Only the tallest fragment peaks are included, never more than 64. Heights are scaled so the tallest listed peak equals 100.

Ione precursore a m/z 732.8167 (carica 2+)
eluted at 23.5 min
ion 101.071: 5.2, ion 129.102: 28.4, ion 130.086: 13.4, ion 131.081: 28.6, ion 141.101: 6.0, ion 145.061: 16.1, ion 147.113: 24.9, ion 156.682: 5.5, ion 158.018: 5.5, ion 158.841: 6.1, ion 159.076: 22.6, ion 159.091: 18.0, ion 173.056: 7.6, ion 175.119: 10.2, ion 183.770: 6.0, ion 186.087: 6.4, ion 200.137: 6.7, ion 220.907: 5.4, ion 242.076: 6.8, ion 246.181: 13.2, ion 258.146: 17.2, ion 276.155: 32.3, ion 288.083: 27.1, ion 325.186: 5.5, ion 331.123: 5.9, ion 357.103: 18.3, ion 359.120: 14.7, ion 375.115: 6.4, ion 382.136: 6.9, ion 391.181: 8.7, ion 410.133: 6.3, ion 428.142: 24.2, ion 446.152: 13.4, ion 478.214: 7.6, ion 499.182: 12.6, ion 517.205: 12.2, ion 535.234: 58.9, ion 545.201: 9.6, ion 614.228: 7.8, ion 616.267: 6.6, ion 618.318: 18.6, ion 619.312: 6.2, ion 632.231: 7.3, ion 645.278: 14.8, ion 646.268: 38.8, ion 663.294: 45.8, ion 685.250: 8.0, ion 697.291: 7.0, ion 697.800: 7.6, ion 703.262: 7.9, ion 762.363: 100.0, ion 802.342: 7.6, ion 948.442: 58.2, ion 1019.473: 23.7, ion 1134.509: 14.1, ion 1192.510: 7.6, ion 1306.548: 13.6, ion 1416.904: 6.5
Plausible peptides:
1) ASN(deam)GDAWVQGSDEK (more likely than not, 80%)
2) anything else (less likely, 20%)
Peaks accounted for:
Q immonium	101.07
y1-H2O	129.10
y1-NH3	130.09
a2	131.08
internal-GS	145.06
y1	147.11
b2	159.08
W immonium	159.09
internal-N(deam)G	173.06
internal-QG	186.09
y2-H2O	258.15
y2	276.16
internal-N(deam)GD	288.08
b4	331.12
internal-N(deam)GDA	359.12
internal-SN(deam)GD	375.12
y3	391.18
b5-H2O	428.14
b5	446.15
y4	478.21
b6-H2O	499.18
y5	535.23
y6-H2O	645.28
y6-NH3	646.27
y6	663.29
b7-H2O	685.25
y13^2+	697.29
b7	703.26
y7	762.36
b8	802.34
y8	948.44
y9	1019.47
y10	1134.51
y12	1306.55

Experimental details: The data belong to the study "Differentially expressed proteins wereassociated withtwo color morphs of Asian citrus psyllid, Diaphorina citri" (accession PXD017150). The sample originates from Diaphorina citri. Enzyme: trypsin. Run on Q Exactive.